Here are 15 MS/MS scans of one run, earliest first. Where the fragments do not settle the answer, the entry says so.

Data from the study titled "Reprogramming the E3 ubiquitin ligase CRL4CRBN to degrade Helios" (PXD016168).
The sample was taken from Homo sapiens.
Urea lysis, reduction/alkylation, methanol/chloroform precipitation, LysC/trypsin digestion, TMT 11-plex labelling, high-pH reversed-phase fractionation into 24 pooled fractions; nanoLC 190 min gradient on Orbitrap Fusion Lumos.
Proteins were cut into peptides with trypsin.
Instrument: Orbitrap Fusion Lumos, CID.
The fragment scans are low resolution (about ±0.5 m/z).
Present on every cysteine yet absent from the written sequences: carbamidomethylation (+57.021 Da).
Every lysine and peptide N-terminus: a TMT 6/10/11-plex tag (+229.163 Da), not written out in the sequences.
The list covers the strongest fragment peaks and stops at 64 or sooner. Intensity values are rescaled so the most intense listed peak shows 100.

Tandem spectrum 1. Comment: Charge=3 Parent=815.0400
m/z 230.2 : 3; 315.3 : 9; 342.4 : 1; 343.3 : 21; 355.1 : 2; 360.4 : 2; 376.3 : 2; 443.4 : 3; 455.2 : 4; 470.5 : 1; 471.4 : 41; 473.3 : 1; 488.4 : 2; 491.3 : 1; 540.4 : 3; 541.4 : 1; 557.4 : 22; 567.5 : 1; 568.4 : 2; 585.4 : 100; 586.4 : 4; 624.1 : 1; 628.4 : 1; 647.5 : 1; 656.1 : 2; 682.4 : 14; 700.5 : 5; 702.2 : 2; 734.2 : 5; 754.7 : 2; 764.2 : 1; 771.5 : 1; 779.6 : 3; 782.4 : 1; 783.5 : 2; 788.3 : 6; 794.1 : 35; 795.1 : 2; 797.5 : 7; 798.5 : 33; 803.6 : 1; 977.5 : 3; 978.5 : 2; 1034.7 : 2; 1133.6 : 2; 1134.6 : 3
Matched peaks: 788.3 y4; 734.2 y10++; 977.5 b7; 978.5 b7 M+1
Likeliest peptide: STQTTNDGVCQSM[Oxidation]CHDK (probable, 90%)
From protein: Zinc finger MYND domain-containing protein 11 (ZMYND11, Q15326)
Protein positions: 454-470

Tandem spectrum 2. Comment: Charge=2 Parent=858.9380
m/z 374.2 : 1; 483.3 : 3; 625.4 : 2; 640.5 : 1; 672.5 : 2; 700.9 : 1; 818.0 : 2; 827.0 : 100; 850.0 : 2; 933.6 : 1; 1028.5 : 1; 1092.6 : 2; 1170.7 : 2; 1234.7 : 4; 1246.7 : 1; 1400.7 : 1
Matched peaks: 483.3 y5; 1092.6 y12; 1246.7 y14; 374.2 b2; 625.4 b5; 933.6 b9; 1234.7 b12
Likeliest peptide: SGPPGPPGGPGM[Oxidation]PPGGR (probable, 90%)
From protein: Far upstream element-binding protein 2 (KHSRP, Q92945)
Protein positions: 395-411

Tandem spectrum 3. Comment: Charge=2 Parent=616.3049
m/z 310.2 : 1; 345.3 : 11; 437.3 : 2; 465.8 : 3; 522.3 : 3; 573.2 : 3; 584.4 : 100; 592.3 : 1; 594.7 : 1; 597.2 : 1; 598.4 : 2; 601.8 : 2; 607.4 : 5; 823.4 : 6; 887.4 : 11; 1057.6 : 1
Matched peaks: 345.3 y3; 887.4 b5; 1057.6 b7; 607.4 prec-H2O++
Likeliest peptide: TMM[Oxidation]YDGIR (possible, 55%) / TM[Oxidation]MYDGIR (unlikely, 35%)
Localization is not certain.
From protein: RalA-binding protein 1 (RALBP1, Q15311)
Protein positions: 201-208

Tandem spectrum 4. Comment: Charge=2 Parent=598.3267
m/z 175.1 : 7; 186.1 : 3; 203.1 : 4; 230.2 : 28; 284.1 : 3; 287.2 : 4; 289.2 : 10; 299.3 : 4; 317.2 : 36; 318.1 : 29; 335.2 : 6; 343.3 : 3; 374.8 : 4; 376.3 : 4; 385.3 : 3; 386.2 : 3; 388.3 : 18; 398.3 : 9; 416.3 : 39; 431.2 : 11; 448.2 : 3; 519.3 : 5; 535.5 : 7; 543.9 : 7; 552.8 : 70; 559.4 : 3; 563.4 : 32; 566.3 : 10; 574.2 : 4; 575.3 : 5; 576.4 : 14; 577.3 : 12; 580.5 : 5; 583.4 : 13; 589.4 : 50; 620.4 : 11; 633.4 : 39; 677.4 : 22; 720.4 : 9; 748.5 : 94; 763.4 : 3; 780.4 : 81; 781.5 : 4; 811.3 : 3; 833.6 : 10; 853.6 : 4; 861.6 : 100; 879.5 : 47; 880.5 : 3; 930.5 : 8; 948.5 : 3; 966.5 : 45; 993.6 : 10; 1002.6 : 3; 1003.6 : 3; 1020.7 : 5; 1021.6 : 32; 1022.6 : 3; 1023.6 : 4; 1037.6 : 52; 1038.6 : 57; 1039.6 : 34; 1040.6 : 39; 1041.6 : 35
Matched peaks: 175.1 y1; 335.2 y2; 448.2 y3; 519.3 y4; 576.4 y5; 633.4 y6; 780.4 y7; 879.5 y8; 317.2 b1; 416.3 b2; 563.4 b3; 620.4 b4; 677.4 b5; 748.5 b6; 861.6 b7; 1021.6 b8; 431.2 y3-NH3; 559.4 y5-NH3; 763.4 y7-NH3; 398.3 b2-H2O; 1003.6 b8-H2O; 289.2 a1; 388.3 a2; 535.5 a3; 720.4 a6; 833.6 a7; 993.6 a8; 589.4 prec-H2O++; 781.5 y7 M+1; 880.5 y8 M+1; 1022.6 b8 M+1
Likeliest peptide: SVFGGAICR (confident, 99%)
From protein: Inositol polyphosphate-4-phosphatase type I A (INPP4A, Q96PE3)
Protein positions: 223-231

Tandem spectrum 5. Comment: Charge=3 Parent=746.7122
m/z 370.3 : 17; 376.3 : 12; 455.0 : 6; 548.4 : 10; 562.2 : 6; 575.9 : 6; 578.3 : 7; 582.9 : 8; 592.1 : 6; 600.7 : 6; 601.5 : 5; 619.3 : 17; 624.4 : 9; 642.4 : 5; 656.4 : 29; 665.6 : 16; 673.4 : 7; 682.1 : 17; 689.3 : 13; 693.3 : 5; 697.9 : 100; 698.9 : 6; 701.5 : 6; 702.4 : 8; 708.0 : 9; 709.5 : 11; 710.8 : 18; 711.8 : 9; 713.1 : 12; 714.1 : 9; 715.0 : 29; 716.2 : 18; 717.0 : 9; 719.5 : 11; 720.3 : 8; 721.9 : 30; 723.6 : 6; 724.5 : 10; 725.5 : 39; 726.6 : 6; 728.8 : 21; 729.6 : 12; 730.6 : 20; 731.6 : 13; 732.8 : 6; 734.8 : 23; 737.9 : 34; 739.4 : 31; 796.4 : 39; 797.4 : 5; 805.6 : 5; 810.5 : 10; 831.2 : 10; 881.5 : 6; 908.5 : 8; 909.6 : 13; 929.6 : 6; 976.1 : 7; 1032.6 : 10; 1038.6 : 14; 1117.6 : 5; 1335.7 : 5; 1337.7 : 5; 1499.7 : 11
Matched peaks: 642.4 y5; 739.4 y6; 370.3 y6++; 796.4 y7; 909.6 y8; 810.5 y15++; 562.2 b3; 619.3 b4; 1038.6 b8; 548.4 b9++; 665.6 b11++; 721.9 b12++; 1499.7 b13; 976.1 b17++; 1032.6 b18++; 624.4 y5-H2O; 582.9 b10-H2O++; 797.4 y7 M+1
Likeliest peptide: GM[Oxidation]QGPPPQGSM[Oxidation]LGPPQELR (confident, 99%)
From protein: pre-mRNA 3' end processing protein WDR33 (WDR33, Q9C0J8)
Protein positions: 835-853

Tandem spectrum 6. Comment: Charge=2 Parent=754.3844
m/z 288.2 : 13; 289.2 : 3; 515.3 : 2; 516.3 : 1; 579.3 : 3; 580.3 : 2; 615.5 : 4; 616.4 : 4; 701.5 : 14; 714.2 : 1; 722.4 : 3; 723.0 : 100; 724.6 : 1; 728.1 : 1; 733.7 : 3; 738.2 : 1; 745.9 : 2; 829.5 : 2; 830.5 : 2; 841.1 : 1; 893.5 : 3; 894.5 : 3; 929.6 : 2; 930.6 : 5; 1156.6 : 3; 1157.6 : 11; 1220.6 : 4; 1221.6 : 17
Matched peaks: 288.2 y2; 615.5 y5; 929.6 y9; 579.3 b3; 893.5 b7; 1220.6 b10
Likeliest peptide: M[Oxidation]SDAAGDIVDIR (probable, 90%)
From protein: Unconventional prefoldin RPB5 interactor 1 (URI1, O94763)
Protein positions: 151-162

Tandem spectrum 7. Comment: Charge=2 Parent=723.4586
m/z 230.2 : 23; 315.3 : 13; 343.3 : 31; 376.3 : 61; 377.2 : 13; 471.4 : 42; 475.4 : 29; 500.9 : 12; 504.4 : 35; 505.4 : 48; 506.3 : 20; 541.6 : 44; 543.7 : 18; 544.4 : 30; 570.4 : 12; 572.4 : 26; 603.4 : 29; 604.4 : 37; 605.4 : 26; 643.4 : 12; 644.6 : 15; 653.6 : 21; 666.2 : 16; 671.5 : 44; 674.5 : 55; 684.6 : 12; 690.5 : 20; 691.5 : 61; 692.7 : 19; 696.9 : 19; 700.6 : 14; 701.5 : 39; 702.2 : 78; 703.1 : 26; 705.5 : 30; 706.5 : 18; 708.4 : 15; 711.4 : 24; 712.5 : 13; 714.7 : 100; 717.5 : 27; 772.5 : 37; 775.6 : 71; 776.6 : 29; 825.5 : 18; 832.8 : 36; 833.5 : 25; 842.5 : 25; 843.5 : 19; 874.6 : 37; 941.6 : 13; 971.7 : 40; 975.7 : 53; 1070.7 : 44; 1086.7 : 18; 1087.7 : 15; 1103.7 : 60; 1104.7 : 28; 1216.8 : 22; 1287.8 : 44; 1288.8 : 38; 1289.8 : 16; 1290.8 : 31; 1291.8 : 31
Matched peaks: 376.3 y1; 475.4 y2; 603.4 y3; 674.5 y4; 775.6 y5; 874.6 y6; 975.7 y7; 1103.7 y8; 343.3 b1; 471.4 b2; 572.4 b3; 671.5 b4; 772.5 b5; 971.7 b7; 1070.7 b8; 1086.7 y8-NH3; 825.5 b6-H2O; 315.3 a1; 544.4 a3; 714.7 prec-H2O++; 377.2 y1 M+1; 776.6 y5 M+1; 1087.7 y8-NH3 M+1; 1104.7 y8 M+1
Likeliest peptide: LQTVTAQVK (confident, 99%)
From protein: HMG domain-containing protein 3 (HMGXB3, Q12766)
Protein positions: 778-786

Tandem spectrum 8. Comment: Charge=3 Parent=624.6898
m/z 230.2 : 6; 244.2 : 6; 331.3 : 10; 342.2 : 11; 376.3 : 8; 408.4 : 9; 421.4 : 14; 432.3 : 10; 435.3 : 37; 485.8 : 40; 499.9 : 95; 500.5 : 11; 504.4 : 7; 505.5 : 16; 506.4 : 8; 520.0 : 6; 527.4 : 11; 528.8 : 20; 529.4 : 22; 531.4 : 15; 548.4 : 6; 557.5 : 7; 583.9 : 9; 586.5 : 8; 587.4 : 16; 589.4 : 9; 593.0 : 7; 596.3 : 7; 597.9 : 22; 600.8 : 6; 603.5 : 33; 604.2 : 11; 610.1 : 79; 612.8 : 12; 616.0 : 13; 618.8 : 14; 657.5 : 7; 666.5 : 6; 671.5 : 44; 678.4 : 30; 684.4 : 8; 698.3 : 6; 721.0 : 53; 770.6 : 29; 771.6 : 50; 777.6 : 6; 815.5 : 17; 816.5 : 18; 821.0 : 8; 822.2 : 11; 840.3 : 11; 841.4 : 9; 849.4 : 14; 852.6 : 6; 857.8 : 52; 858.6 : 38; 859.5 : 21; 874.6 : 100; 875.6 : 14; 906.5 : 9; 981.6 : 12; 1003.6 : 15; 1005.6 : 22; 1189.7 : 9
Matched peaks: 432.3 y4; 531.4 y5; 678.4 y6; 777.6 y7; 874.6 y8; 1003.6 y9; 1189.7 y11; 771.6 y14++; 331.3 b1; 527.4 b3; 342.2 b4++; 435.3 b6++; 499.9 b7++; 548.4 b8++; 597.9 b9++; 671.5 b10++; 721.0 b11++; 770.6 b12++; 821.0 b13++; 849.4 b14++; 586.5 y11-H2O++; 666.5 b4-NH3; 852.6 b6-NH3; 618.8 prec-H2O+++; 875.6 y8 M+1
Likeliest peptide: TPVRGEEPVFVVTGR (confident, 99%)
From protein: RNA-binding protein MEX3B (MEX3B, Q6ZN04)
Protein positions: 102-116

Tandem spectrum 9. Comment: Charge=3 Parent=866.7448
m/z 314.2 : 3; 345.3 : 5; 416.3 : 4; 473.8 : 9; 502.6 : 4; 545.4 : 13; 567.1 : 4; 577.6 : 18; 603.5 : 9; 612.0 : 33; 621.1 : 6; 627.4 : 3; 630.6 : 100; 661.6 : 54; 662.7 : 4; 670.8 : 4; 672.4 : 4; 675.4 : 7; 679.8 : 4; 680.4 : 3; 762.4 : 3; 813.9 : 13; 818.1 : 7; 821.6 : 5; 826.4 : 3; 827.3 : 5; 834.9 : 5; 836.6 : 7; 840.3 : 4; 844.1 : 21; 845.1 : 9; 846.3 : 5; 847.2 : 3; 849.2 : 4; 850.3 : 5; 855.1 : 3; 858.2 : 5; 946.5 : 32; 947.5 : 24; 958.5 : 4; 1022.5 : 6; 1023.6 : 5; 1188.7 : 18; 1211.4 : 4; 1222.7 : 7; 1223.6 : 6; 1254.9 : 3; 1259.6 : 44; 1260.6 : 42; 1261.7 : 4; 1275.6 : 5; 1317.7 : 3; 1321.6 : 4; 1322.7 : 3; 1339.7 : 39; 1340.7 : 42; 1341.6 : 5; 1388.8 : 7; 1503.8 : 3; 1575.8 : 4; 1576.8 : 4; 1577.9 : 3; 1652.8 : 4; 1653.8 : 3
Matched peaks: 675.4 y6; 946.5 y9; 473.8 y9++; 1259.6 y12; 630.6 y12++; 1022.5 b7; 1339.7 b10; 1652.8 b13; 345.3 y3-H2O; 1222.7 b9-H2O; 1321.6 b10-H2O; 818.1 b13-H2O++; 577.6 b8++ or b3; 947.5 y9 M+1; 1260.6 y12 M+1; 1653.8 b13 M+1
Likeliest peptide: YLAEDSNMSVPSEPSSPQSSTR (probable, 90%)
From protein: Serine/threonine-protein kinase PRP4 homolog (PRP4K, Q13523)
Protein positions: 554-575

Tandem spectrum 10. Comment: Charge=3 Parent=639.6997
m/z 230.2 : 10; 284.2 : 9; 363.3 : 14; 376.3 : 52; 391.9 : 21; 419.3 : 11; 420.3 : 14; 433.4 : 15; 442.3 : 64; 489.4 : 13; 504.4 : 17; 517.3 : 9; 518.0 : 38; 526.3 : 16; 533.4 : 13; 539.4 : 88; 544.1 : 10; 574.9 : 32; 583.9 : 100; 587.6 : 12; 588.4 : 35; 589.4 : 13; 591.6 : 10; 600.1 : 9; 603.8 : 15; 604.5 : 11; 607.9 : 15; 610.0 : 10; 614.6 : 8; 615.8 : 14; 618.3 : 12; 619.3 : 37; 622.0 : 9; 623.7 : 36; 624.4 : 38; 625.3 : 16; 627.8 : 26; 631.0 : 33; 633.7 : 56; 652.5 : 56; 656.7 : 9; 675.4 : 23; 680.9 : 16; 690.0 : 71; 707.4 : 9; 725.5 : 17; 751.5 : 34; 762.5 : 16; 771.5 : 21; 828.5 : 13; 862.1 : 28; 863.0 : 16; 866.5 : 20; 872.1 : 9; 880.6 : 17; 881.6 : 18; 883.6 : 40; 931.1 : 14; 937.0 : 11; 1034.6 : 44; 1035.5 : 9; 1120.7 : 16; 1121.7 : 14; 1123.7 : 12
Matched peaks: 376.3 y1; 539.4 y2; 652.5 y3; 751.5 y4; 866.5 y5; 1034.6 y7; 518.0 y7++; 588.4 b4; 725.5 b5; 363.3 b5++; 391.9 b6++; 883.6 b7; 442.3 b7++; 526.3 b9++; 583.9 b10++; 690.0 b12++; 771.5 b13++; 433.4 b7-H2O++; 574.9 b10-H2O++; 624.4 b11-H2O++; 680.9 b12-H2O++; 762.5 b13-H2O++; 589.4 b4 M+1; 1035.5 y7 M+1
Likeliest peptide: GSITHGTPADVLYK (confident, 99%)
From protein: Nuclear receptor corepressor 2 (NCOR2, Q9Y618)
Protein positions: 1227-1240

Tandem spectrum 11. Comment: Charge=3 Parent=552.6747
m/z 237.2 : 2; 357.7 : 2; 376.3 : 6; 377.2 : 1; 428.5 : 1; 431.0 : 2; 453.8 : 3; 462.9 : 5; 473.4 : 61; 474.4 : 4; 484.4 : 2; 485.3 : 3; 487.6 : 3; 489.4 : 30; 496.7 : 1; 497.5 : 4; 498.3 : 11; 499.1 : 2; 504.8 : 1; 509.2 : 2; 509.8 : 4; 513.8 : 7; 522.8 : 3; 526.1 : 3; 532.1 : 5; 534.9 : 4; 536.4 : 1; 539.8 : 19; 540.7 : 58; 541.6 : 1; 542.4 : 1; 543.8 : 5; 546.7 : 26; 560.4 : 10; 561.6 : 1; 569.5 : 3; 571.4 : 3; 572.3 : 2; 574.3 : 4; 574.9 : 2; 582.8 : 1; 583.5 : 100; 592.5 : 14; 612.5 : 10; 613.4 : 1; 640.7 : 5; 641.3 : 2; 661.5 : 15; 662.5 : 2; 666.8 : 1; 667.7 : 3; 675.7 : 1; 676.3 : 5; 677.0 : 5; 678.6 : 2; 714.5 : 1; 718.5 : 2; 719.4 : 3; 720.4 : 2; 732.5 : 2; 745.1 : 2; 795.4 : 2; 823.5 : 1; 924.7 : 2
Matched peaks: 376.3 y1; 473.4 y2; 560.4 y3; 661.5 y4; 522.8 y9++; 612.5 b4; 924.7 b8; 462.9 b8++; 498.3 b9++; 592.5 b11++; 453.8 b8-H2O++; 489.4 b9-H2O++; 539.8 b10-H2O++; 583.5 b11-H2O++; 546.7 prec-H2O+++; 377.2 y1 M+1; 561.6 y3 M+1; 613.4 b4 M+1; 662.5 y4 M+1
Likeliest peptide: AVVLPGGTATSPK (confident, 99%)
From protein: Zinc finger protein 687 (ZNF687, Q8N1G0)
Protein positions: 423-435

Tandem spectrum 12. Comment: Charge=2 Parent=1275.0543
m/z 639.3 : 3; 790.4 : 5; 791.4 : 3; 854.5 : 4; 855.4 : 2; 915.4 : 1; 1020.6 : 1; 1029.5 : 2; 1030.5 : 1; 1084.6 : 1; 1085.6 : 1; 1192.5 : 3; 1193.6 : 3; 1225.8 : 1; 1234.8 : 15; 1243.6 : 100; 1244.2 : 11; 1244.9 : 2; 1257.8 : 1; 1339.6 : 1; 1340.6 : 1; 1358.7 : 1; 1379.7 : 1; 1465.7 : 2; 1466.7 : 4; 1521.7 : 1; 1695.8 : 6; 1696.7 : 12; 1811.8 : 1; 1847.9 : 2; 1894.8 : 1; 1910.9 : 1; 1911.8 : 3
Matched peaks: 639.3 y5; 915.4 y7; 1029.5 y8; 1192.5 y9; 1465.7 y12; 1695.8 y14; 854.5 b5; 1910.9 b14; 1339.6 b10-H2O; 1340.6 b10-NH3; 855.4 b5 M+1
Likeliest peptide: NFTM[Oxidation]DTESSVYNFEGEDYR (probable, 90%)
From protein: SWI/SNF-related matrix-associated actin-dependent regulator of chromatin subfamily A member 5 (SMARCA5, O60264)
Protein positions: 702-720

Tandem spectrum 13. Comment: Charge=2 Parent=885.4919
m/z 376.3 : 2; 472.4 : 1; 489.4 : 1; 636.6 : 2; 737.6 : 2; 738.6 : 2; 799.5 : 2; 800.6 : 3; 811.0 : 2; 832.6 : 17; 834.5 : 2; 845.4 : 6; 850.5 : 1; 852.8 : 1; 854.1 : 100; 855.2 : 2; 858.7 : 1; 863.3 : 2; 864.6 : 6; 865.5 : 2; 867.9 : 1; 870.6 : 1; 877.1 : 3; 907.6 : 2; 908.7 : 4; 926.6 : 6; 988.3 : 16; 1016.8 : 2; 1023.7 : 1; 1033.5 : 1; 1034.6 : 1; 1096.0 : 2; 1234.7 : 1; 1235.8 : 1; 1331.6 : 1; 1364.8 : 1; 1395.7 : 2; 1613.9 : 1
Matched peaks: 376.3 y1; 489.4 y2; 737.6 y4; 907.6 y6; 863.3 b5; 845.4 b5-H2O
Likeliest peptide: LEM[Oxidation]EDAVTFLK (probable, 90%)
From protein: FAST kinase domain-containing protein 2, mitochondrial (FASTKD2, Q9NYY8)
Protein positions: 680-690

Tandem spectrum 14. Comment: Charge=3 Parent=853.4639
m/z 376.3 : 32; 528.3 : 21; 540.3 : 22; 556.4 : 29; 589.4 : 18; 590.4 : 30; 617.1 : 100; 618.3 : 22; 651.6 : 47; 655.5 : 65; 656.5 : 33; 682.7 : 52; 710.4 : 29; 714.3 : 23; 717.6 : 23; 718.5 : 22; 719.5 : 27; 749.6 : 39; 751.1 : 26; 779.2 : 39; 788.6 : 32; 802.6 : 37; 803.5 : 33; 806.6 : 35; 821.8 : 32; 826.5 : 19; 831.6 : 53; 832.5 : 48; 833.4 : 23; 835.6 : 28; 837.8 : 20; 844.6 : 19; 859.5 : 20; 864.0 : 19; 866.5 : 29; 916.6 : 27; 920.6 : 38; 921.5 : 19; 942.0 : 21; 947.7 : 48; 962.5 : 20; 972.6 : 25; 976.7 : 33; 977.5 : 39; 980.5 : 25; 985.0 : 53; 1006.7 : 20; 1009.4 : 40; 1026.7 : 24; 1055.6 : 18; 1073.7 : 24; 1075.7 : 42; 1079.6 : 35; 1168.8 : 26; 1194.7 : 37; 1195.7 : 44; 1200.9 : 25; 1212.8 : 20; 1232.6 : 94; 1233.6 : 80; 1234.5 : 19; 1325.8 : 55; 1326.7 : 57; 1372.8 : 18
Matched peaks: 376.3 y1; 719.5 y4; 947.7 y6; 1075.7 y7; 1212.8 y8; 1372.8 y9; 717.6 b4; 788.6 b5; 859.5 b6; 972.6 b7; 1073.7 b8; 806.6 b12++; 864.0 b13++; 920.6 b14++; 985.0 b15++; 1055.6 b8-H2O; 1168.8 b9-H2O; 590.4 y3 or a3
Likeliest peptide: EMQVAALTICHQDLETLK (confident, 99%)
From protein: tRNA (32-2'-O)-methyltransferase regulator THADA (THADA, Q6YHU6)
Protein positions: 8-25

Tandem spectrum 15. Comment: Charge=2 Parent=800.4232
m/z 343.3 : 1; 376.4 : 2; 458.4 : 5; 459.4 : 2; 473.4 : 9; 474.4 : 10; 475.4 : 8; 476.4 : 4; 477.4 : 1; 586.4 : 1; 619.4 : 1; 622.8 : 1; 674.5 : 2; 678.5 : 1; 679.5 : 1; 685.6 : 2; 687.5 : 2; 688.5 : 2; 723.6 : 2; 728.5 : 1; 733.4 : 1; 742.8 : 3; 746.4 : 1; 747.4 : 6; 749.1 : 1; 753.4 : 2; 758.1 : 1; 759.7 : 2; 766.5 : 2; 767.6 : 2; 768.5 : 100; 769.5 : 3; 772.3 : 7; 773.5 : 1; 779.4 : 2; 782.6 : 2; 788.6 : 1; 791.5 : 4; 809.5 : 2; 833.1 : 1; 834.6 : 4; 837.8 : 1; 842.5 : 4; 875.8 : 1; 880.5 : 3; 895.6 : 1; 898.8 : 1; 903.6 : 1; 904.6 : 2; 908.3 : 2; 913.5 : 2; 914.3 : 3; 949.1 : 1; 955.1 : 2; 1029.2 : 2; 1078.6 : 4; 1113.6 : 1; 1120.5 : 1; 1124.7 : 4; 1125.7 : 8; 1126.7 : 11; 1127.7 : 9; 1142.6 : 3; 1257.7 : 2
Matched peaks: 766.5 y6; 1142.6 y9; 458.4 b2; 834.6 b5; 1078.6 b7; 1124.7 y9-H2O; 1125.7 y9-NH3; 791.5 prec-H2O++
Likeliest peptide: LDQTFPFSLM[Oxidation]R (probable, 90%)
From protein: Rhomboid domain-containing protein 2 (RHBDD2, Q6NTF9)
Protein positions: 214-224